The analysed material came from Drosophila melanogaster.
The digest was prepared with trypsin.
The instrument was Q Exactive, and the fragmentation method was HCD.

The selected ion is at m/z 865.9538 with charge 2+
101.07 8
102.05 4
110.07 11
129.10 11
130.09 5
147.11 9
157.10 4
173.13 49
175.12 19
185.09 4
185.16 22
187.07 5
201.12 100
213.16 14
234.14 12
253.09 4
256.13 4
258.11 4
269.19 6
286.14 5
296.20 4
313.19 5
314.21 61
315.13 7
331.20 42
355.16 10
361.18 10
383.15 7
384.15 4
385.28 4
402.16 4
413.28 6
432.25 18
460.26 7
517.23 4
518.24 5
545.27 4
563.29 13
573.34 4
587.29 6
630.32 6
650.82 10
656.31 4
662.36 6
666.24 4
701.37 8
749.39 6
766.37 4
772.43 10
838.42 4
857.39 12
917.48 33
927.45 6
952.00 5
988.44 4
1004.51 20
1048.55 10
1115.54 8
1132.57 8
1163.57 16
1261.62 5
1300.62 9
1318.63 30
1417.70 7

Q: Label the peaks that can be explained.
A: 147.11 (y(1)+ +K); 234.14 (y(2)+ +S); 331.20 (y(3)+ +P); 432.25 (y(4)+ +T); 563.29 (y(5)+ +M); 662.36 (y(6)+ +V); 749.39 (y(7)+ +S); 917.48 (y(9)+ +PA); 1004.51 (y(10)+ +S); 1132.57 (y(11)+ +Q); 1261.62 (y(12)+ +E); 1318.63 (y(13)+ +G); 1417.70 (y(14)+ +V); 201.12 (b(2)+ +TV); 314.21 (b(3)+ +L); 413.28 (b(4)+ +V); 129.10 (y(1)-H2O+); 130.09 (y(1)-NH3+); 313.19 (y(3)-H2O+); 545.27 (y(5)-H2O+); 1115.54 (y(11)-NH3+); 1300.62 (y(13)-H2O+); 650.82 (y(13)-H2O++); 296.20 (b(3)-H2O+); 173.13 (a(2)+); 385.28 (a(4)+); 157.10 (int. VG); 185.09 (int. SP); 185.16 (int. VL-CO); 187.07 (int. GE); 213.16 (int. VL); 256.13 (int. SPA); 258.11 (int. EQ); 286.14 (int. VGE); 315.13 (int. GEQ); 402.16 (int. GEQS); 587.29 (int. PASVMT); 101.07 (imm(Q)); 102.05 (imm(E))

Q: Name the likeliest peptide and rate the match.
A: TVLVGEQSPASVMTPSK (99%)

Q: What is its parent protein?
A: FACT complex subunit spt16 (dre4, Q8IRG6), residues 407 to 423.

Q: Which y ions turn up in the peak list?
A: y1, y2, y3, y4, y5, y6, y7, y9, y10, y11, y12, y13 and y14.

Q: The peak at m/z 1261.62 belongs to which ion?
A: At m/z 1261.62 the ion is y(12)+, which denotes the last 12 residues (EQSPASVMTPSK), charge 1+.

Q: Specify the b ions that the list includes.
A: b2, b3 and b4.